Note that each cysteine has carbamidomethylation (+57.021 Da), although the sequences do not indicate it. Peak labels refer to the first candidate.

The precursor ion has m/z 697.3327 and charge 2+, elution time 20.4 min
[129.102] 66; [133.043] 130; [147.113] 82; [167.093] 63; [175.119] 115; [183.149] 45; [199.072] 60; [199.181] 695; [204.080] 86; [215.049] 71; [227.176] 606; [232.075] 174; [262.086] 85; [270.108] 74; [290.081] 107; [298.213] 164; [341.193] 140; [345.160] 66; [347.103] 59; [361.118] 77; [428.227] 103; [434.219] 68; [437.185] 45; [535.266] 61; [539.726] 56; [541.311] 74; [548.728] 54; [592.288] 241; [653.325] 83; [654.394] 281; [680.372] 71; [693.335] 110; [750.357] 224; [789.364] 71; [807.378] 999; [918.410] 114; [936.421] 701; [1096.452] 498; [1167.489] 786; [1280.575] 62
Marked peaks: 133.043 = imm. C(cam); 175.119 = y1; 199.181 = a2; 204.080 = internal-AC-CO; 227.176 = b2; 232.075 = internal-AC; 262.086 = internal-TC; 290.081 = internal-CE; 298.213 = b3; 345.160 = internal-LAC; 347.103 = internal-CEG; 361.118 = internal-ACE; 434.219 = y3; 535.266 = y4; 539.726 = y10-H2O 2+; 548.728 = y10 2+; 592.288 = y5; 693.335 = y6; 750.357 = y7; 789.364 = y8-H2O; 807.378 = y8; 918.410 = y9-H2O; 936.421 = y9; 1096.452 = y10; 1167.489 = y11; 1280.575 = y12
Call: LLACEGGTGTCVR
How sure: 99%
Competing matches: n/a
Modified residues: only the fixed ones
Molecular formula: C55H96N18O20S2
Calculated monoisotopic mass: 1392.6490 Da
Precursor error: +1.3 ppm
Share of listed intensity explained: 84%
Cleavages seen: 11 of 12
Source protein: Adipose-secreted signaling protein (ADISSP, Q9GZN8)
Observed mass: 1392.651 Da
Order not fixed by the main ion series: C11-V12

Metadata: The sample derives from Homo sapiens. Recorded for this sample: clinical group: histologically normal; time: adult; material: monocytes; extract: basic reversed-phase peptide fractionation; method: basic reversed-phase fractionation, LTQ Orbitrap Elite; fraction: 07. For these spectra the fragmentation method was HCD.